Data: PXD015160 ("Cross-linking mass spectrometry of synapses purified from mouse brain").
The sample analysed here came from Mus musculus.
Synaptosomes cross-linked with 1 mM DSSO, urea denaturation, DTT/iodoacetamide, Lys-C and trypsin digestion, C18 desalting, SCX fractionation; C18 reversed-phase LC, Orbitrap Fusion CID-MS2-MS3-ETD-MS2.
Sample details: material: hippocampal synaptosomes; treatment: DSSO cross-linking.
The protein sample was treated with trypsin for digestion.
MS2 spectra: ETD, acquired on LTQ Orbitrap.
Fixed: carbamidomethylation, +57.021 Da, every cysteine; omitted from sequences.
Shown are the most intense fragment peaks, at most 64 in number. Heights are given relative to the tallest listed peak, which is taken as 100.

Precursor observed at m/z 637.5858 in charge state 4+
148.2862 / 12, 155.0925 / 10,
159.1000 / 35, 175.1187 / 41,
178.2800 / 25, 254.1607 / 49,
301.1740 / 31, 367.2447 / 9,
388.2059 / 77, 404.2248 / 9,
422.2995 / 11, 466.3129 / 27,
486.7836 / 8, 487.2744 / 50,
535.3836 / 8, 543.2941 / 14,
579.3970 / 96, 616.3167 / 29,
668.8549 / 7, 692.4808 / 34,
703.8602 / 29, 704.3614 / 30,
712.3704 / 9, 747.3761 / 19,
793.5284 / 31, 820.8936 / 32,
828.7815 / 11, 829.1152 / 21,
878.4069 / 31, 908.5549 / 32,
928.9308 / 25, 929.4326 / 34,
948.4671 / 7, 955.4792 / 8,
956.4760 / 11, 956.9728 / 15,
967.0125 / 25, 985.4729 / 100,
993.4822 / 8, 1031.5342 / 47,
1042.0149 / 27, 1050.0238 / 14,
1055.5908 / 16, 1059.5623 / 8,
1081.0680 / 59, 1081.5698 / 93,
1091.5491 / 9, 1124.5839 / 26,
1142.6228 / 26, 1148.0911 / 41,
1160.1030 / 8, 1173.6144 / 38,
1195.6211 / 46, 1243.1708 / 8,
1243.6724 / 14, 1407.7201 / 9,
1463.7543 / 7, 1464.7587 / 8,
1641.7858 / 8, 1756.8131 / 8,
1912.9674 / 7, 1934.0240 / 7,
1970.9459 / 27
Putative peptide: HVLVILTDM[Oxidation]SSYAEALREVSAAR (99%)
Modifications: oxidation on M9
Chemical formula: C110H183N31O36S
Monoisotopic mass: 2546.3163 Da
Explained intensity: 84%
Cleavages seen: 17 of 22
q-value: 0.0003
Observed mass: 2546.314 Da
Order not fixed by the main ion series: S11-A13, E14-R17
Fragment matches: c1+ at 155.0925; z1+ at 159.1000; y1+ at 175.1187; c2+ at 254.1607; z3+ at 301.1740; c3+ at 367.2447; z4+ at 388.2059; y4+ at 404.2248; c4+ at 466.3129; z5+ at 487.2744; z10++ at 543.2941; c5+ at 579.3970; z6+ at 616.3167; c6+ at 692.4808; z13++ at 703.8602; z13++ M+1 at 704.3614; z14++ at 747.3761; c7+ at 793.5284; z15++ at 820.8936; z16++ at 878.4069; c8+ at 908.5549; z17++ at 928.9308; z17++ M+1 at 929.4326; c17++ at 967.0125; z18++ at 985.4729; c18++ at 1031.5342; z19++ at 1042.0149; c9+ at 1055.5908; c19++ at 1081.0680; c19++ M+1 at 1081.5698; z20++ at 1091.5491; c20++ at 1124.5839; c10+ at 1142.6228; z21++ at 1148.0911; c21++ at 1160.1030; c22++ at 1195.6211; z13+H+ at 1407.7201; c13+ at 1463.7543; c13+ M+1 at 1464.7587; z15+H+ at 1641.7858; z16+H+ at 1756.8131; z18+H+ at 1970.9459